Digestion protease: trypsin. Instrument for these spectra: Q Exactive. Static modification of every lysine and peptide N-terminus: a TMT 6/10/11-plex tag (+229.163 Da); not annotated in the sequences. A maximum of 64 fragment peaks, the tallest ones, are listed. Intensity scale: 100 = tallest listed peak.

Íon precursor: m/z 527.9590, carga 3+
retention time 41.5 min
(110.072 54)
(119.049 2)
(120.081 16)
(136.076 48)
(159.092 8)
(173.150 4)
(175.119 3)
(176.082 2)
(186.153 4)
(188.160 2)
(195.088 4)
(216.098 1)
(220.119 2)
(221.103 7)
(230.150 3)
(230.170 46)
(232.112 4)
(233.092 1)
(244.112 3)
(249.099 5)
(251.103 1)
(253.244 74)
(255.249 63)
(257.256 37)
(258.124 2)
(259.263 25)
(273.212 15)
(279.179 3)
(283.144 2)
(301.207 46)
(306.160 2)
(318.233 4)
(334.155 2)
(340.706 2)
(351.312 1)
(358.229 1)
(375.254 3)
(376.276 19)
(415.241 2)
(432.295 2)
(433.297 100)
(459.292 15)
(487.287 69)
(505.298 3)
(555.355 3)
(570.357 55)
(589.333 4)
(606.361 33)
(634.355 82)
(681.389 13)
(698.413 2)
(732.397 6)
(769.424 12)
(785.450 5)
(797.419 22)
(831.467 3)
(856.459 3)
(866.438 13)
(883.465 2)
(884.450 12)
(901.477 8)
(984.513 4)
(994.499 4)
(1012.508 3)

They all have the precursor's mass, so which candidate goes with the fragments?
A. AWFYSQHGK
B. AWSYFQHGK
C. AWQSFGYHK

A. Matched b and y ions: 11 for A, 8 for B and 3 for C.

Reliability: 0.99
Labelled peaks:
y1	376.28
y2	433.30
y3	570.36
y4	698.41
y5	785.45
b1	301.21
b2	487.29
b3	634.36
b4	797.42
b5	884.45
b6	1012.51
y4-NH3	681.39
b5-H2O	866.44
b6-H2O	994.50
a1	273.21
a2	459.29
a3	606.36
a4	769.42
a5	856.46
a6	984.51
internal-HG	195.09
internal-SQ	216.10
internal-YS-H2O	233.09
internal-YS	251.10
internal-WF-CO	306.16
internal-WF	334.16
immonium H	110.07
immonium F	120.08
immonium Y	136.08
immonium W	159.09
intact tag	230.17